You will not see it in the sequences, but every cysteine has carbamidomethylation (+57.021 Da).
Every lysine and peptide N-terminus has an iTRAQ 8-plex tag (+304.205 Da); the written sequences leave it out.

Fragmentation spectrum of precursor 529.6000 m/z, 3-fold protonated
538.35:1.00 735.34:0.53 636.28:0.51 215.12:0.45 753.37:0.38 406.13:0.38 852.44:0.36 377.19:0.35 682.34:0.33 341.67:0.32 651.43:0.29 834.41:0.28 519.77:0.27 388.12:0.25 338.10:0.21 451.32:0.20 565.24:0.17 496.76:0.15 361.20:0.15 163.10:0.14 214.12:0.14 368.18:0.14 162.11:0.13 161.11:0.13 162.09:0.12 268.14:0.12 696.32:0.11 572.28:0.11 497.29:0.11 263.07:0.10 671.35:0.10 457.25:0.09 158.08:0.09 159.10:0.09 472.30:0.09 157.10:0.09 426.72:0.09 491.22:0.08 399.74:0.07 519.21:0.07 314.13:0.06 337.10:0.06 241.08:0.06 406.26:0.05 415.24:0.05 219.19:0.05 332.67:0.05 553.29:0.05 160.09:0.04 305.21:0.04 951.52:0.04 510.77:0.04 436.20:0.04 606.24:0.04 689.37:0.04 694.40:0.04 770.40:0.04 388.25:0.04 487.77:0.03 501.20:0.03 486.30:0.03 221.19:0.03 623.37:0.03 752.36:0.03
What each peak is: y3 +M[+15.9949]NR at 436.20, y4 +E at 565.24, y5 +A at 636.28, y6 +V at 735.34, y6^2+ at 368.18, y7 +V at 834.41, b1 +T at 406.26, b2 +M[+15.9949] at 553.29, b3 +E at 682.34, b4 +A at 753.37, b5 +V at 852.44, b6 +V at 951.52, y5-64 at 572.28, y6-64 at 671.35, b4-64 at 689.37, whole tag at 305.21
ID: TM[+15.9949]EAVVAEM[+15.9949]NR
Confidence in the match: 99%
Next best: n/a
Molecular formula: C57[13C]7H111N18[15N]O23S2; Precursor mass error: +2.2 ppm; Matched intensity: 32%; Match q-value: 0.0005; Source protein: RSE1/DDB1/CPSF1 C-terminal domain-containing protein (PTTT1_LOCUS50728, A0A8J9X8A0); Residues: 77-87; Taxon: Phaeodactylum tricornutum; Neutral mass: 1585.778 Da; Order not shown by the fragments: M9-R11

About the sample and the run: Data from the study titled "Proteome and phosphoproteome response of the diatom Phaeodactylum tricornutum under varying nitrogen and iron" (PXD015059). Sample source (organism): Phaeodactylum tricornutum. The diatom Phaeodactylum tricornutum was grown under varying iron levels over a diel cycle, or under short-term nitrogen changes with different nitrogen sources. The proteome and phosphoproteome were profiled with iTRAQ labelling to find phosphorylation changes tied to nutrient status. Experimental condition: material: cells. Enzyme: trypsin. Instrument of acquisition: LTQ Orbitrap Velos.